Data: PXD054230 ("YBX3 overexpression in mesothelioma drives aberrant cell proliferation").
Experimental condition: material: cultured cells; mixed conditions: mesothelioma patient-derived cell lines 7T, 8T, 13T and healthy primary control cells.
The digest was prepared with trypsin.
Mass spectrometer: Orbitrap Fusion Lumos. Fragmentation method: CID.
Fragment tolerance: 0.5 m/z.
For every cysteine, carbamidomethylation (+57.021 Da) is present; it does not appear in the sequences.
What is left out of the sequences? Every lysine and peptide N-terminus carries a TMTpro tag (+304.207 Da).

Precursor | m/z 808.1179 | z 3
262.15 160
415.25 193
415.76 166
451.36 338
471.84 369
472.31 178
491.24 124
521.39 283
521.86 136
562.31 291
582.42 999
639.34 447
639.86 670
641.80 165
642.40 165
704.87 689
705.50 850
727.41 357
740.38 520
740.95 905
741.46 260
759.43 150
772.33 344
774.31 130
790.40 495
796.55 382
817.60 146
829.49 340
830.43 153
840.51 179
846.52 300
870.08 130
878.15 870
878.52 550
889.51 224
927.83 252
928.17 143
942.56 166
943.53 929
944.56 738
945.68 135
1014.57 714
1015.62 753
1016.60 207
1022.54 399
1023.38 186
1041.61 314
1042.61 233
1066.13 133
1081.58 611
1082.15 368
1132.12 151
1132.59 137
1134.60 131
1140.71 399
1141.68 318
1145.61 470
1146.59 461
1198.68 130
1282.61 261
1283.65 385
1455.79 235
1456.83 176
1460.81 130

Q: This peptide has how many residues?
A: Length: 21 residues.

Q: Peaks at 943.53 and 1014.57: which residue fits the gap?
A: The spacing of 71.04 matches alanine (A), whose residue mass is 71.04.

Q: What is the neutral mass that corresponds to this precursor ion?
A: Result 2421.332 Da; calc: (m/z − 1.00728) × 3.

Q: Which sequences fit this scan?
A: ADAPVALVVHMAPASVLVDSR - 0.99

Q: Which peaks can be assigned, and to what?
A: 262.15: y2, 846.52: y8, 943.53: y9, 1014.57: y10, 1145.61: y11, 1282.61: y12, 641.80: y12 2+, 491.24: b2, 562.31: b3, 829.49: b6, 942.56: b7, 1041.61: b8, 521.39: b8 2+, 1140.71: b9, 639.86: b10 2+, 704.87: b11 2+, 740.38: b12 2+, 1081.58: b19 2+, 830.43: b6 M+1, 1042.61: b8 M+1, 1141.68: b9 M+1

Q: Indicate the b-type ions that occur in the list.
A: b2, b3, b6, b7, b8, b9, b10, b11, b12 and b19.